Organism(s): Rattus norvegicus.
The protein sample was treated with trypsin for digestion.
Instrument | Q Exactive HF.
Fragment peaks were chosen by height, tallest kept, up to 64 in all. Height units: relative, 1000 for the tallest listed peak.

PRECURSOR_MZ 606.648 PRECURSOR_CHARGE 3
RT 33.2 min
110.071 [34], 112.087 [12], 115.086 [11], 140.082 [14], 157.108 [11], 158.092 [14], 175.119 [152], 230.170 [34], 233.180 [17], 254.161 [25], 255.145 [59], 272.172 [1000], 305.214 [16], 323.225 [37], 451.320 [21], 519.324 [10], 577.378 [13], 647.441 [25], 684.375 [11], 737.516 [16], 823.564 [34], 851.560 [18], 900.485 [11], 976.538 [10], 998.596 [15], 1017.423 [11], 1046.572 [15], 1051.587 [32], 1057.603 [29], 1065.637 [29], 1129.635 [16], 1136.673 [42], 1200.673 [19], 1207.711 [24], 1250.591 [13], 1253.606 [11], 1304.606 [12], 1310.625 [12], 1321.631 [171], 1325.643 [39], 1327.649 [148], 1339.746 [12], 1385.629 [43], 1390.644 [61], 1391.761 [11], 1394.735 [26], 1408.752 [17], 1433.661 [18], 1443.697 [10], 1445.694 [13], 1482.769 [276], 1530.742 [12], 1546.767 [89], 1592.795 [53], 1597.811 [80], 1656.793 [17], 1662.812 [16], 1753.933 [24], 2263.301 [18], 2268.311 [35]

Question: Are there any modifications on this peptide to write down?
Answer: Yes. To report: a TMTpro tag on the N-terminus, a TMTpro tag on K1, oxidation on M3 and carbamidomethylation on C7.

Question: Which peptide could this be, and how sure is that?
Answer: [+304.2071]-K[+304.2071]NM[+15.9949]MAAC[+57.0215]DPR [fairly confident]; or [+304.2071]-K[+304.2071]NMM[+15.9949]AAC[+57.0215]DPR [doubtful]

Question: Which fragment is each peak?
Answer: 112.09 -> imm. R-NH3 | 157.11 -> y1-H2O | 158.09 -> y1-NH3 | 175.12 -> y1 | 254.16 -> y2-H2O | 255.15 -> y2-NH3 | 272.17 -> y2 | 305.21 -> intact tag | 737.52 -> b1 | 823.56 -> a2 | 851.56 -> b2 | 998.60 -> b3 | 1017.42 -> y9-CH4SO | 1065.64 -> b4-CH4SO | 1129.64 -> b4 | 1136.67 -> b5-CH4SO | 1200.67 -> b5 | 1207.71 -> b6-CH4SO | 1482.77 -> b8-CH4SO | 1546.77 -> b8

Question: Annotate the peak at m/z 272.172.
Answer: The peak at m/z 272.172 comes from y2, that is, the last 2 residues (PR), charge 1+.

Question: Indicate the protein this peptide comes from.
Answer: Tubulin beta-3 chain (Tubb3, Q4QRB4), residues 297 to 306 (shared; other genes: 8).